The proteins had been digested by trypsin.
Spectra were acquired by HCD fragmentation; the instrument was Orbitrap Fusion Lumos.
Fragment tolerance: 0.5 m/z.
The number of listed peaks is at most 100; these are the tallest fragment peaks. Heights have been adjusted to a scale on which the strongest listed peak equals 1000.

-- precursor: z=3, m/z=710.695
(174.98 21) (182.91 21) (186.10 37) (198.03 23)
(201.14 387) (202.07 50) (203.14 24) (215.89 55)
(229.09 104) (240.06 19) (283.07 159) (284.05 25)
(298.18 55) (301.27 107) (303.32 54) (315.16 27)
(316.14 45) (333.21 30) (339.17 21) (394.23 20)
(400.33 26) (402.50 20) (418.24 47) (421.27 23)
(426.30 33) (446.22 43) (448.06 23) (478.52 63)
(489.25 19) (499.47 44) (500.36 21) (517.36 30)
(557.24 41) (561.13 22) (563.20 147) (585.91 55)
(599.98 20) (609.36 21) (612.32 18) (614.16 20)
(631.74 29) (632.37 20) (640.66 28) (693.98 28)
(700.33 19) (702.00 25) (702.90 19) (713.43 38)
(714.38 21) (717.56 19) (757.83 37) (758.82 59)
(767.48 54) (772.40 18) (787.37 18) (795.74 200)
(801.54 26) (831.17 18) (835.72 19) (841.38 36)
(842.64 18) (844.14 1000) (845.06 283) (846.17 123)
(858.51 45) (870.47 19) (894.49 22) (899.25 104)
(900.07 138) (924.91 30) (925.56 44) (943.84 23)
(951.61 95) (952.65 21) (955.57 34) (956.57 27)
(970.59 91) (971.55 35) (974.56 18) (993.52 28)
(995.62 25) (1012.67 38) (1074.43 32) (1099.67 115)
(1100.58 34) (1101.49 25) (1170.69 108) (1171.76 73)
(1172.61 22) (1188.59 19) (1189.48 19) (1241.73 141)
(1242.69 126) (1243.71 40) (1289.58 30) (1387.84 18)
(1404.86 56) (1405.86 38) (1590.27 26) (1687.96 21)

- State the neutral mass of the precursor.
  A neutral mass of 2129.063 Da follows from (m/z − 1.00728) × 3.

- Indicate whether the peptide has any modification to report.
  No modification to report.

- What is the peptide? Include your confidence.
  DLSQPGQYAAEEKVDVVGPK (99%)

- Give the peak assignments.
  201.14 = a2, 229.09 = b2, 298.18 = b3-H2O, 301.27 = y3, 316.14 = b3, 400.33 = y4, 421.27 = y8^2, 426.30 = b4-H2O, 499.47 = y5, 563.20 = y16^3, 585.91 = y11^2, 713.43 = y7, 714.38 = y7 isotope, 795.74 = y15^2, 844.14 = y16^2, 899.25 = y17-H2O^2, 951.61 = y18^2, 970.59 = y9, 971.55 = y9 isotope, 1099.67 = y10, 1100.58 = y10 isotope, 1170.69 = y11, 1171.76 = y11 isotope, 1241.73 = y12, 1242.69 = y12 isotope, 1289.58 = b12, 1404.86 = y13, 1405.86 = y13 isotope

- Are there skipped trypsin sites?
  1 in total, after K13.

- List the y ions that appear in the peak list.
  y3, y4, y5, y7, y8, y9, y10, y11, y12, y13, y15, y16 and y18.

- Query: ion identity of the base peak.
  m/z 844.14 is identified as y16^2, representing the last 16 residues (PGQYAAEEKVDVVGPK), charge 2+.

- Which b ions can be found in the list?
  b2, b3 and b12.